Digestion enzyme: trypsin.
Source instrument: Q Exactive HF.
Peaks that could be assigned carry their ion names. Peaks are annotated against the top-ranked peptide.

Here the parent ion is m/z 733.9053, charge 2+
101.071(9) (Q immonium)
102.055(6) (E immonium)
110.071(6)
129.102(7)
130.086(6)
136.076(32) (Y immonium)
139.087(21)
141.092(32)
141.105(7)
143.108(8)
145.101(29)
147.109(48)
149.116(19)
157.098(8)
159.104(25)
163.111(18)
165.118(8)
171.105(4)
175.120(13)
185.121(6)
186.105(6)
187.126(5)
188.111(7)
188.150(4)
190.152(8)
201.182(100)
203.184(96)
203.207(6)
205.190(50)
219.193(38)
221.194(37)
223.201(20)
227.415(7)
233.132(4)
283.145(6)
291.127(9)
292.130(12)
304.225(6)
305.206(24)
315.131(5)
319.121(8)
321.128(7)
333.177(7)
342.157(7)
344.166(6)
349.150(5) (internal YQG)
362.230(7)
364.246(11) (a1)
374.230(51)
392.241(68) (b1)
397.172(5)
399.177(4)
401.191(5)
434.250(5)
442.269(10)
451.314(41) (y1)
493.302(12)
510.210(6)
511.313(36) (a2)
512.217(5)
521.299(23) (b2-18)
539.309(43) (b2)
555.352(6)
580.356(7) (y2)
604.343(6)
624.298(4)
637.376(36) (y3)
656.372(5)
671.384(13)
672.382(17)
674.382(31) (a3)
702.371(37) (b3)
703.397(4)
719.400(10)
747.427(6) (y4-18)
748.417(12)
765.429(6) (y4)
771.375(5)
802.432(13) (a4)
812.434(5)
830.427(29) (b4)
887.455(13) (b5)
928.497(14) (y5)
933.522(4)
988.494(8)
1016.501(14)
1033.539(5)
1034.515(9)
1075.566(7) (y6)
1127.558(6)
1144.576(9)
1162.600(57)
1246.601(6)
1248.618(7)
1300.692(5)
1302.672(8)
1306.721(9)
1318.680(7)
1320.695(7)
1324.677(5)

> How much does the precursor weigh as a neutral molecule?
1465.796 Da = 2 × (m/z − 1.00728).

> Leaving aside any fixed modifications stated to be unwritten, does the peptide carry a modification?
Yes, this peptide carries an iTRAQ 8-plex tag on the N-terminus and an iTRAQ 8-plex tag on K7.

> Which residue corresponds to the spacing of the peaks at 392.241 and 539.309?
Gap of 147.068 observed, consistent with residue mass 147.068 for phenylalanine (F).

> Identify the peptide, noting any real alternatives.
{"[iTRAQ8plex]-SFYQGEK[iTRAQ8plex]": "near certain, 99%"}

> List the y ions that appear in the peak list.
y1, y2, y3, y4, y5 and y6.